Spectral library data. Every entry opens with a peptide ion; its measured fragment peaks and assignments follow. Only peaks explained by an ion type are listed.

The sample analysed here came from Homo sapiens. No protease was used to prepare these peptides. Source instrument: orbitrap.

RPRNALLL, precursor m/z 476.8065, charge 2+
<p m="70.064" h="5.9"/> (immonium P);
<p m="86.097" h="15.6"/> (immonium L/I);
<p m="132.102" h="2.3"/> (y1);
<p m="245.186" h="1.8"/> (y2);
<p m="467.802" h="2.5"/> (prec-H2O++);
<p m="524.303" h="1.2"/> (b4);
<p m="578.317" h="2.6"/> (b5-NH3);
<p m="595.342" h="1.5"/> (b5);
<p m="680.430" h="2.4"/> (a6);
<p m="691.399" h="5.7"/> (b6-NH3);
<p m="708.426" h="4.4"/> (b6);
<p m="793.514" h="3.7"/> (a7);
<p m="796.505" h="2.3"/> (y7);
<p m="804.479" h="1.1"/> (b7-NH3);
<p m="821.511" h="5.8"/> (b7);
<p m="952.603" h="100.0"/> (prec)
How sure: 0.90
Other contenders: RQGRPIIL [0.10]

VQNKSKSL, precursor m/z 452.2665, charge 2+
<p m="72.082" h="100.0"/> (immonium V);
<p m="84.045" h="3.2"/> (immonium Q-NH3);
<p m="84.082" h="8.9"/> (immonium K-NH3);
<p m="86.097" h="14.4"/> (immonium L/I);
<p m="132.102" h="9.9"/> (y1);
<p m="198.124" h="2.8"/> (internal KS-H2O);
<p m="200.139" h="2.8"/> (a2);
<p m="201.124" h="3.9"/> (y2-H2O);
<p m="211.108" h="12.2"/> (b2-NH3);
<p m="216.134" h="6.3"/> (internal KS);
<p m="219.134" h="21.8"/> (y2);
<p m="228.135" h="21.1"/> (b2);
<p m="243.145" h="11.5"/> (internal NK);
<p m="330.177" h="5.0"/> (internal NKS);
<p m="338.703" h="2.5"/> (y6++);
<p m="342.175" h="3.0"/> (b3);
<p m="347.229" h="8.7"/> (y3);
<p m="402.733" h="13.6"/> (y7++);
<p m="434.258" h="12.4"/> (y4);
<p m="443.751" h="4.0"/> (prec-NH3++);
<p m="458.270" h="5.3"/> (internal NKSK);
<p m="557.302" h="3.5"/> (b5);
<p m="562.353" h="4.6"/> (y5);
<p m="676.399" h="54.2"/> (y6);
<p m="772.429" h="17.4"/> (b7);
<p m="787.424" h="33.0"/> (y7-NH3);
<p m="804.449" h="3.7"/> (y7);
<p m="903.528" h="78.6"/> (prec)
How sure: 0.99